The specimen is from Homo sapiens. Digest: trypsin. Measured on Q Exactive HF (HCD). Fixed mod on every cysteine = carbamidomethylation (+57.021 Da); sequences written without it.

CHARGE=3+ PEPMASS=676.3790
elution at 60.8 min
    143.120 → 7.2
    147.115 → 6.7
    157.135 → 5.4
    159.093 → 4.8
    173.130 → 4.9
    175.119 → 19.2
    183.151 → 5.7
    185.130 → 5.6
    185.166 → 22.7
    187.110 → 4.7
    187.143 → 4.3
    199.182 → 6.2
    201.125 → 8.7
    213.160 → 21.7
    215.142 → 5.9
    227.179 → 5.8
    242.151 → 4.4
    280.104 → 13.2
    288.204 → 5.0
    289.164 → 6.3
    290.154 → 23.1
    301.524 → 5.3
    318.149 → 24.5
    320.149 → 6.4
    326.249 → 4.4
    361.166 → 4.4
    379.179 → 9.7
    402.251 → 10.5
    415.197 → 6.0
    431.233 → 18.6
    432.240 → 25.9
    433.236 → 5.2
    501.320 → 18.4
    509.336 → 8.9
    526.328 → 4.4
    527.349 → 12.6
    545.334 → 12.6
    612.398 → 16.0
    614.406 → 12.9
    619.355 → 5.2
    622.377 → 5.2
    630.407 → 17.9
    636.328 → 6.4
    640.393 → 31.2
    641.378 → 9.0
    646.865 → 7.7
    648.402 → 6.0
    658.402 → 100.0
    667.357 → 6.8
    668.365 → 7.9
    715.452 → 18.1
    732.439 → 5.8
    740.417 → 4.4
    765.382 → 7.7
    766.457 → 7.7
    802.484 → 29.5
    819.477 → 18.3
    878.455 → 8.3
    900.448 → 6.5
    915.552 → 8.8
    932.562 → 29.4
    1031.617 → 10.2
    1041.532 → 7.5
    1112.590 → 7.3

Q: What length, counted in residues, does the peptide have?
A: The peptide is 19 residues long.

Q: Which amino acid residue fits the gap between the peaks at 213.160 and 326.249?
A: It works out to 113.089, which fits leucine or isoleucine (L/I) (residue mass 113.084).

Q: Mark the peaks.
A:
802.484: y7+
185.166: a2+
213.160: b2+
175.119: y1+
501.320: y4+
715.452: y6+
614.406: y5+
402.251: y3+
915.552: y8+
1041.532: b10+
289.164: y2+
326.249: b3+
740.417: b7+
526.328: b5+

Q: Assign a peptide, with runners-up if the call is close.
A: VIIAEDVDGEALSTLVLNR [99%]

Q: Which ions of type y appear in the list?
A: y1, y2, y3, y4, y5, y6, y7 and y8.

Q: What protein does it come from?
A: 60 kDa heat shock protein, mitochondrial (HSPD1, P10809), residues 272 to 290.

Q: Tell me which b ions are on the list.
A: b2, b3, b5, b7 and b10.

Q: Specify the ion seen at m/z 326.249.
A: m/z 326.249 is assigned as b3+, that is, the first 3 residues (VII), charge 1+.